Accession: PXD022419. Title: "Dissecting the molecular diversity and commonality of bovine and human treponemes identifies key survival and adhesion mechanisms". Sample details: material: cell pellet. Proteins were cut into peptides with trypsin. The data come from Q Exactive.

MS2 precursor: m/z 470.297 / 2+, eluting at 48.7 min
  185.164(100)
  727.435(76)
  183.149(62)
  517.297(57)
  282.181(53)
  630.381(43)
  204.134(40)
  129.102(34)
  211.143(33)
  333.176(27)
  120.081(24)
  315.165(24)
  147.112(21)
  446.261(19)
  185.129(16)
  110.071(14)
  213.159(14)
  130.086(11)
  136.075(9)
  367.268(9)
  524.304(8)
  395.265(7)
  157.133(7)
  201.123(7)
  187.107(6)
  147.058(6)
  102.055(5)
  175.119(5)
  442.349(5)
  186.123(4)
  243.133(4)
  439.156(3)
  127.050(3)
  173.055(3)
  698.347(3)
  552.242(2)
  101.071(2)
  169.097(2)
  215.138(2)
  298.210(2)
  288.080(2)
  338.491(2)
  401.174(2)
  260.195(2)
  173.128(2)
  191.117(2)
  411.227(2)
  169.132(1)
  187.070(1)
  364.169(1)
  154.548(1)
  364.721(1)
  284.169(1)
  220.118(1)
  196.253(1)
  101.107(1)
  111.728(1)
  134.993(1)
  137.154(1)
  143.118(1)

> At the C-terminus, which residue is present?
K = lysine.

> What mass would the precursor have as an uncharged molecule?
The neutral mass is 938.579 Da, from (m/z − 1.00728) × 2.

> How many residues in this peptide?
9 residues long.

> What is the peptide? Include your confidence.
VIPLALEGK (99%)

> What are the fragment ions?
147.112 y1
204.134 y2
333.176 y3
446.261 y4
517.297 y5
630.381 y6
727.435 y7
213.159 b2
129.102 y1-H2O
130.086 y1-NH3
186.123 y2-H2O
187.107 y2-NH3
315.165 y3-H2O
185.164 a2
157.133 int. LA-CO
183.149 int. IP-CO
185.129 int. LA
187.070 int. EG
211.143 int. IP
215.138 int. LE-CO
243.133 int. LE
282.181 int. PLA
298.210 int. LAL
395.265 int. IPLA
524.304 int. PLALE
101.107 K immonium
102.055 E immonium

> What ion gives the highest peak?
The peak at m/z 185.164 comes from a2, that is, the first 2 residues (VI), charge 1+, minus CO.

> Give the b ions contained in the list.
b2.

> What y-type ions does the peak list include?
y1, y2, y3, y4, y5, y6 and y7.